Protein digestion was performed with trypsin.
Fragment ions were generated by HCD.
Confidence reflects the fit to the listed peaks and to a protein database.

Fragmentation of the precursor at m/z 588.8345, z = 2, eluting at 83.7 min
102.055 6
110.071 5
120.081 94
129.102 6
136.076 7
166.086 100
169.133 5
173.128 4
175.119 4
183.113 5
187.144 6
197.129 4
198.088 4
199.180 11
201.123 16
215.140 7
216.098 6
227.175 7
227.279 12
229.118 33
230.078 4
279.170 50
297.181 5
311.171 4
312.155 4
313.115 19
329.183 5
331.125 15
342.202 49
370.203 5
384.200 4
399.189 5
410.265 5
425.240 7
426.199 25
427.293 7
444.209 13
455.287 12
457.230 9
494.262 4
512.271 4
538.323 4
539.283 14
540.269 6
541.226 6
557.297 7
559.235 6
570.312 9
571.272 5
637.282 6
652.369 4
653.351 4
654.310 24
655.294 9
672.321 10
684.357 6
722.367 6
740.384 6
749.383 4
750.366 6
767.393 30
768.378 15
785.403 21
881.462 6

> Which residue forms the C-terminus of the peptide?
F = phenylalanine.

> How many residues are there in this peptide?
A total of 10 residues.

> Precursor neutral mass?
The calculation (m/z − 1.00728) × 2 returns 1175.654 Da.

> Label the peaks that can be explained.
imm F at 120.081; y1 at 166.086; internal TI-28 at 187.144; internal TI-18 at 197.129; internal NT-18 at 198.088; internal LI-28 at 199.180; a2 at 201.123; internal TI at 215.140; internal NT at 216.098; internal LI at 227.175; b2 at 229.118; internal DN at 230.078; y2 at 279.170; internal NTI-18 at 311.171; internal DNT-18 at 313.115; internal NTI at 329.183; internal DNT at 331.125; b3 at 342.202; a4 at 427.293; internal IDNT at 444.209; b4 at 455.287; internal DLID at 457.230; b5 at 570.312; b6 at 684.357; y6 at 722.367; b7-18 at 767.393; b7-17 at 768.378; b7 at 785.403; b8-17 at 881.462

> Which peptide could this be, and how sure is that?
IDLIDNTILF
Conf.: 90%
Could also be: none

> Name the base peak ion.
Peak m/z 166.086 -> y1: the last residue (F), charge 1+.

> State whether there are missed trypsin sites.
It has none.